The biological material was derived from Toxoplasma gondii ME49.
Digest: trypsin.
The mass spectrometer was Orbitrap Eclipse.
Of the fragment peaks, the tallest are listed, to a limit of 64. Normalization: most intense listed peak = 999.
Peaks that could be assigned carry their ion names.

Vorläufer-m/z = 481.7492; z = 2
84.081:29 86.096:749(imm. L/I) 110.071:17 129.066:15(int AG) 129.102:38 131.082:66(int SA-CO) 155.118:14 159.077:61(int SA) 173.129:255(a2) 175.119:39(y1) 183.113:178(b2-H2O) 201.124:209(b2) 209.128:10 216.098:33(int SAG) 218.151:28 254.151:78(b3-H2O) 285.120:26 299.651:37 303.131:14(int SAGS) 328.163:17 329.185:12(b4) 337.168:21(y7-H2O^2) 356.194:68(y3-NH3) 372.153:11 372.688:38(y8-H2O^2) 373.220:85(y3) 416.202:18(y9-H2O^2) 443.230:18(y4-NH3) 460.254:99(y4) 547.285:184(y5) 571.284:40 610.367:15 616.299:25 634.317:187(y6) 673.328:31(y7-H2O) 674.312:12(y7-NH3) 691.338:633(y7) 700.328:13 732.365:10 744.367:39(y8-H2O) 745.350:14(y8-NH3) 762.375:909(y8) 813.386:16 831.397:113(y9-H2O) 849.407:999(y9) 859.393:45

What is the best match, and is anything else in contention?
ISAGSSSPTR (confidence 99%)

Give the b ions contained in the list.
b2 and b4.

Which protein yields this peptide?
Reticulon-like protein (TGME49_226430, S8F0X6), residues 4 to 13.

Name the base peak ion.
That's y9 at m/z 849.407, in other words the last 9 residues (SAGSSSPTR), charge 1+.